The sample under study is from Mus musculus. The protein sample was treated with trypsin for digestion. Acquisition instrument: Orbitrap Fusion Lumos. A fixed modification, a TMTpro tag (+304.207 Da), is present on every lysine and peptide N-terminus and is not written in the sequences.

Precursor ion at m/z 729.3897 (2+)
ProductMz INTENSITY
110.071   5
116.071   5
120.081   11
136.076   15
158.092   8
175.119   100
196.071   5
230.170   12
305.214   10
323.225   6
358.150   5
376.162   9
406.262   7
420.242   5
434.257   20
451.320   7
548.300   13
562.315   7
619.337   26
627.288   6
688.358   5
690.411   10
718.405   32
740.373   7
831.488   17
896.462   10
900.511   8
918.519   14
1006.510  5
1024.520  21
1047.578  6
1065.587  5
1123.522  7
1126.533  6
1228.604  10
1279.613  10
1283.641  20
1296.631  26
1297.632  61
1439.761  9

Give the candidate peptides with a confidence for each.
EQGVLSFW(diox)R (90%)

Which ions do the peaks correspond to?
y1: 175.119
y4: 627.288
y5: 740.373
y7: 896.462
y8: 1024.520
b1: 434.257
b2: 562.315
b3: 619.337
b4: 718.405
b5: 831.488
b6: 918.519
b7: 1065.587
y1-NH3: 158.092
y2-NH3: 376.162
y8-H2O: 1006.510
b6-H2O: 900.511
b7-H2O: 1047.578
a1: 406.262
a4: 690.411
immonium F: 120.081
tag ion: 305.214

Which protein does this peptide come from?
ADP/ATP translocase 2 (Slc25a5, P51881), residues 64 to 72.